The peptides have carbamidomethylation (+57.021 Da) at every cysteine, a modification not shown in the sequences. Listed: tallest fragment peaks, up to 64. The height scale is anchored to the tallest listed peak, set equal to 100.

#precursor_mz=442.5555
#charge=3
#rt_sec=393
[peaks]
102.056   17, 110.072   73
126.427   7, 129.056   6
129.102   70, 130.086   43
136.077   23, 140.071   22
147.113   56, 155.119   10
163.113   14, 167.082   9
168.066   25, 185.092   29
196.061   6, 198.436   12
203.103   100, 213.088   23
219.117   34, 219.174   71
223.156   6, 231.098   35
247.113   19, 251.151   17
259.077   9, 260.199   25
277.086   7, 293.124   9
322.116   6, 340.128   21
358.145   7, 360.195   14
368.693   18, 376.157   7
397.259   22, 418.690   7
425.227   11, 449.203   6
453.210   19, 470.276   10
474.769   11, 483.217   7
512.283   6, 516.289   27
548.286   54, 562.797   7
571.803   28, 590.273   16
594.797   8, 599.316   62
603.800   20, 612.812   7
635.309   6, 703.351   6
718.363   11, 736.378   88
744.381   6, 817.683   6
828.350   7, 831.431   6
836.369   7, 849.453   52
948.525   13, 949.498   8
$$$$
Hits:
- TEM[Oxidation]VIHSDHLK - high
PTMs: oxidation on M3
Calculated monoisotopic mass: 1324.6445 Da
Intensity explained: 74%
Protein match: AAA+ ATPase domain-containing protein (SMACR_02851, A0A8S8ZX32)
Protein's organism: Sordaria macrospora
Fragment matches: a2 at 203.10; y6 at 736.38; imm H at 110.07; y1-H2O at 129.10; y5 at 599.32; y1 at 147.11; y9++ at 548.29; y7 at 849.45; y1-NH3 at 130.09; b2 at 231.10; int M[Oxidation]V-CO at 219.12; y9-CH4SO++ at 516.29; y2 at 260.20; b2-H2O at 213.09; y3 at 397.26; int HSD at 340.13; y10-H2O++ at 603.80; int IHSD at 453.21; int M[Oxidation]V at 247.11; y6++ at 368.69; int IH at 251.15; imm E at 102.06; b10++ at 590.27; int M[Oxidation]VI at 360.20; y8 at 948.53; y7++ at 425.23; y6-H2O at 718.36; y8++ at 474.77; int EM[Oxidation]-H2O at 259.08; y10++ at 612.81; int EM[Oxidation] at 277.09; int EM[Oxidation]V-H2O at 358.15; int EM[Oxidation]V at 376.16; y4 at 512.28; y7-H2O at 831.43; int IH-CO at 223.16; int HSD-H2O at 322.12

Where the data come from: Origin (species): Sordaria macrospora. Sample conditions: strain: R19027 (wild type); genotype: wild type; genome: PRJNA391581; material: mycelium; time: 7 days; medium: BMM liquid medium; method: trypsin digestion, pH 8. For digestion, trypsin was used.